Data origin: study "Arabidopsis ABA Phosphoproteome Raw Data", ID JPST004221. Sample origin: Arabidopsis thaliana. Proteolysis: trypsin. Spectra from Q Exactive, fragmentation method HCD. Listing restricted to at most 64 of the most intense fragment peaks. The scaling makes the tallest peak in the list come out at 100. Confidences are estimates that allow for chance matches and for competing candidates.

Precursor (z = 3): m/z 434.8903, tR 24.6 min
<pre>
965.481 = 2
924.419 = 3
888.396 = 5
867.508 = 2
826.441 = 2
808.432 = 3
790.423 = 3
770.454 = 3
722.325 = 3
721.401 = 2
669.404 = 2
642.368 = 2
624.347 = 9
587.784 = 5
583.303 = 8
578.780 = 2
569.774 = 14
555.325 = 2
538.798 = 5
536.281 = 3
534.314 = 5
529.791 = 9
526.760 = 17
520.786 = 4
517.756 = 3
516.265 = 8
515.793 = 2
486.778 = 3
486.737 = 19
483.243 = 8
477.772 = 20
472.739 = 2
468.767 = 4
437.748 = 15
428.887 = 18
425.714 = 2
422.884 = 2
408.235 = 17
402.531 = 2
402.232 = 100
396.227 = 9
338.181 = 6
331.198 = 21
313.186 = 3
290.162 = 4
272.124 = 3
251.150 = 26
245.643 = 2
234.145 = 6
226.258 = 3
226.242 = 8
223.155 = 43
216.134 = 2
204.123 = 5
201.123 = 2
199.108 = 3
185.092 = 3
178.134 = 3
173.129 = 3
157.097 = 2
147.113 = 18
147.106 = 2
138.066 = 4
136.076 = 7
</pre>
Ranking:
  HISPTLRS(ph)PSK: 0.99
Modifications: phosphorylation on S8 | Monoisotopic mass: 1301.6493 Da | Matched intensity: 74% | Cleavages seen: 7 of 10 | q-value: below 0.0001 | Precursor neutral mass: 1301.649 Da
Peak identities: 147.113 -> y1+, 157.097 -> y3-H2O++, 173.129 -> internal-IS-CO, 185.092 -> internal-SP, 199.108 -> internal-PT, 201.123 -> internal-IS, 216.134 -> y2-H2O+, 223.155 -> a2+, 234.145 -> y2+, 251.150 -> b2+, 313.186 -> y3-H2O+, 331.198 -> y3+, 338.181 -> b3+, 402.232 -> p-H3PO4+++, 425.714 -> y7-H2O++, 428.887 -> p-H2O+++, 437.748 -> b8-H3PO4++, 477.772 -> y9-H3PO4++, 483.243 -> y8++, 486.737 -> b8++, 517.756 -> y9-H2O++, 526.760 -> y9++, 529.791 -> b10-H3PO4++, 534.314 -> y10-H3PO4++, 536.281 -> b5+, 569.774 -> b10-H2O++, 578.780 -> b10++, 583.303 -> y10++, 669.404 -> y6-H3PO4+, 770.454 -> y7-H3PO4+, 867.508 -> y8-H3PO4+, 965.481 -> y8+